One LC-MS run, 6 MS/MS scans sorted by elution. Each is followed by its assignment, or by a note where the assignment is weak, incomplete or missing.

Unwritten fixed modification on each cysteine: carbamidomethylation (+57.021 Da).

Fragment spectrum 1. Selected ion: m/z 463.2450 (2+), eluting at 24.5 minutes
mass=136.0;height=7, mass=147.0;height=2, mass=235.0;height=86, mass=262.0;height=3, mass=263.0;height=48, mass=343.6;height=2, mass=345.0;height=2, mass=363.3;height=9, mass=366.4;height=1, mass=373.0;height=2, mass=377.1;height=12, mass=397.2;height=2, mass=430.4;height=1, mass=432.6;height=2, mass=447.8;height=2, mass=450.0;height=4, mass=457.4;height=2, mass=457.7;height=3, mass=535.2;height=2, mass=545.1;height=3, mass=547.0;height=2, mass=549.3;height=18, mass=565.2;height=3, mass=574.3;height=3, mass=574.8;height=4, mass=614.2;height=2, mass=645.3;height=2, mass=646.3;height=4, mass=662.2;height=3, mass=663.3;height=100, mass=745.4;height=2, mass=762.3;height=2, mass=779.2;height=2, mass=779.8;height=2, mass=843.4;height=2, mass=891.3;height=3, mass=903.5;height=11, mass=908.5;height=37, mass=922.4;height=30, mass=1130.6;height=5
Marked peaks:
mz,ion
147.0,y1
262.0,y2
363.3,y3
549.3,y5
663.3,y6
263.0,b2
377.1,b3
779.2,b7
645.3,y6-H2O
545.1,b5-H2O
235.0,a2
Potential peptides:
* YVNSVTDK: fairly high
Theoretical neutral mass: 924.4553 Da
Mass error: +21.8 ppm
Cleavages seen: 5 of 7
From protein: Uncharacterized protein (dnm_047790, A0A975BND6)
Neutral mass: 924.475 Da

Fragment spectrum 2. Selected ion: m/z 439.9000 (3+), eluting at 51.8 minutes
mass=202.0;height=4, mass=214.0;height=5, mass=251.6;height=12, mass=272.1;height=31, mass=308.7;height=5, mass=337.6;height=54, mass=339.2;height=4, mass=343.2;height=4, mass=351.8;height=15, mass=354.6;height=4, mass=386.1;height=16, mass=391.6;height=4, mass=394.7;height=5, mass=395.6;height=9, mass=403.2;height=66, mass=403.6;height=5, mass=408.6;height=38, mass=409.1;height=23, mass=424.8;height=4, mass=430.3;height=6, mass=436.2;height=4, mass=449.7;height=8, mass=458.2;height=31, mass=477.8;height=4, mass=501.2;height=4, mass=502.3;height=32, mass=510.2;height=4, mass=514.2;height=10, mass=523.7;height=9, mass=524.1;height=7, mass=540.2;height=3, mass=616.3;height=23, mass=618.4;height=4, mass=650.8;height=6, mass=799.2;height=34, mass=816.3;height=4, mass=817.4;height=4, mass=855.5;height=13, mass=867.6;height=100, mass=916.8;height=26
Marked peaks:
mz,ion
502.3,y4
251.6,y4^2
458.2,y7^2
523.7,y8^2
616.3,y10^2
272.1,b3
403.2,b4
816.3,b7
408.6,b7^2
514.2,b5-NH3
449.7,y7-NH3^2 or y7-H2O^2
Potential peptides:
* SLAMQERAKQR: low
Neutral mass: 1316.678 Da

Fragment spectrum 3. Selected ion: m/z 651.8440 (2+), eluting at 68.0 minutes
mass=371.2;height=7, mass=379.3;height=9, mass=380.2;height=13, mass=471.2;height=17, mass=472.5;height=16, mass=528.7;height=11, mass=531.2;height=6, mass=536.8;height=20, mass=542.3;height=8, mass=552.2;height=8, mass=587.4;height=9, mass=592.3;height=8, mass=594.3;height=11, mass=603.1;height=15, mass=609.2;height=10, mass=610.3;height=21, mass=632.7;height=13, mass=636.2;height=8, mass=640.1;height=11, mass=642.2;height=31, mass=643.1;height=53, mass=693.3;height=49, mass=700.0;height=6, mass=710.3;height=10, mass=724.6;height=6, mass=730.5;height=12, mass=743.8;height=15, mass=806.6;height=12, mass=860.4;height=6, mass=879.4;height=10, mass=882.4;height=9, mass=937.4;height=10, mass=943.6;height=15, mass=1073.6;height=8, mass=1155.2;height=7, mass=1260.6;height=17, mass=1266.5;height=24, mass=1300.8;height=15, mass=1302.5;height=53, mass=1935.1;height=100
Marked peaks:
mz,ion
379.3,y3
693.3,y6
806.6,y7
943.6,y8
472.5,y8^2
536.8,y9^2
610.3,b5
724.6,b6
592.3,b5-H2O
643.1,p-H2O^2
Potential peptides:
* MVEHINTVFGR: fairly high
Theoretical neutral mass: 1301.6550 Da
Mass error: +14.1 ppm
Cleavages seen: 6 of 10
From protein: Reductase domain-containing protein (dnm_023000, A0A975GM36)
Neutral mass: 1301.673 Da

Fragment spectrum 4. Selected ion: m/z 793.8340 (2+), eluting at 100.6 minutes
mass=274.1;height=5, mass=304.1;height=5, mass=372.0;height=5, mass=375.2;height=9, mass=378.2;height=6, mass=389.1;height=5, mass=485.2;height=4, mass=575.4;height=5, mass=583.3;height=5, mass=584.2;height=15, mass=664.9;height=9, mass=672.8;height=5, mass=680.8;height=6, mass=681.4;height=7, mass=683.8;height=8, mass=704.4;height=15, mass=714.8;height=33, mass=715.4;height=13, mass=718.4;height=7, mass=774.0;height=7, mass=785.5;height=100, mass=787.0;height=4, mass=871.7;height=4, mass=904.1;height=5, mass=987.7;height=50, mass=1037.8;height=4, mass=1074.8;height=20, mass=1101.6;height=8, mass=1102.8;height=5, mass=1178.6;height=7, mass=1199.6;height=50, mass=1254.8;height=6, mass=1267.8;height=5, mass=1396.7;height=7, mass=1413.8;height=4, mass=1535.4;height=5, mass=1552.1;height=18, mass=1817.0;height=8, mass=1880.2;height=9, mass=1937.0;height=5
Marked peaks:
mz,ion
304.1,y2
375.2,y3
575.4,y5
704.4,y6
987.7,y8
1199.6,y10
664.9,y11^2
485.2,b4
583.3,b5-NH3
Potential peptides:
* (-17.03)-QM(+15.99)EPDPWETVAER: fairly high
Theoretical neutral mass: 1585.6719 Da
Mass error: -11.6 ppm
Cleavages seen: 8 of 12
From protein: Small ribosomal subunit protein bS1 (dnm_076230, A0A975BTX8)
Neutral mass: 1585.653 Da

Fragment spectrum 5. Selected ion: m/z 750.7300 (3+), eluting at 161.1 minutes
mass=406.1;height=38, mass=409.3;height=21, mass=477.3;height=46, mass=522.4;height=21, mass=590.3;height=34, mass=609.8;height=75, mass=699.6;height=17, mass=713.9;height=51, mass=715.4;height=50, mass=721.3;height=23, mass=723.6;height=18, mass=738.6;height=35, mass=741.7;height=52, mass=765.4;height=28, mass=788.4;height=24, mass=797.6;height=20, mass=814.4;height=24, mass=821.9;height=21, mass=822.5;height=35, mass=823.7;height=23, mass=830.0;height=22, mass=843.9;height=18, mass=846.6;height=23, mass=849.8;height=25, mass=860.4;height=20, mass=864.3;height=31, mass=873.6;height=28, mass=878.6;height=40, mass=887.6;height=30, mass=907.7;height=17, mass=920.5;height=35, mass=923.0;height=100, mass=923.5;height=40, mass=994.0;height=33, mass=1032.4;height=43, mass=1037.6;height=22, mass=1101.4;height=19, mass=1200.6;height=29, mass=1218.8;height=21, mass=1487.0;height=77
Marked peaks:
mz,ion
406.1,y3
477.3,y4
590.3,y5
721.3,y6
822.5,y7
1032.4,y9
843.9,y15^2
1218.8,b11
609.8,b11^2
765.4,b14^2
887.6,b16^2
923.0,b17^2
1200.6,b11-H2O
821.9,b15-H2O^2
878.6,b16-H2O^2
994.0,b18-H2O^2
Potential peptides:
* VTLHLPMSPELPITMLACAR: fairly high
Theoretical neutral mass: 2249.1734 Da
Mass error: -2.3 ppm
Cleavages seen: 7 of 19
From protein: Acetate--CoA ligase (acsA1, A0A975BJM0)
Neutral mass: 2249.168 Da

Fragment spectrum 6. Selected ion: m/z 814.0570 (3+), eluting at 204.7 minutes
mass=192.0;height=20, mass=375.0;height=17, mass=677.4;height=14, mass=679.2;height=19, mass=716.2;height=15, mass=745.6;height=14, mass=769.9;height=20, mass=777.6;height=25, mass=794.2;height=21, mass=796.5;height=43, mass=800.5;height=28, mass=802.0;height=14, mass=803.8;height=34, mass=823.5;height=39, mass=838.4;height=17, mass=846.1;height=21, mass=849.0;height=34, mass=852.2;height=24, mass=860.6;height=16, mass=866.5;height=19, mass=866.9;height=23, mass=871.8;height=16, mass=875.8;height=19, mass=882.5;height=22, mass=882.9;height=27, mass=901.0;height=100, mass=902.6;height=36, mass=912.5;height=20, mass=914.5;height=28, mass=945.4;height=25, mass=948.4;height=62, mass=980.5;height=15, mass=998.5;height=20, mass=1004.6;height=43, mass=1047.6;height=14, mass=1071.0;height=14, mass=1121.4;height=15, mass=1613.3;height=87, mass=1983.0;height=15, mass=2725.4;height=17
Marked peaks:
mz,ion
902.6,y7
796.5,y14^2
882.9,y16^2
948.4,y17^2
1004.6,y18^2
677.4,b6
769.9,b15^2
838.4,b16^2
945.4,b9-NH3
Potential peptides:
* FGLDIMDGIGSTEMAHIYISNR: medium
Neutral mass: 2439.149 Da

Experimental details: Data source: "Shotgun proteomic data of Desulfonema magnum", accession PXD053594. The material is from Desulfonema magnum str. Montpellier. Recorded for this sample: material: cells; medium: benzoate; extract: whole-cell lysate, in-solution tryptic digest (shotgun). The protease here was trypsin. Mass spectrometer used: Bruker Daltonics amaZon series. The fragment scans are low resolution (about ±0.5 m/z).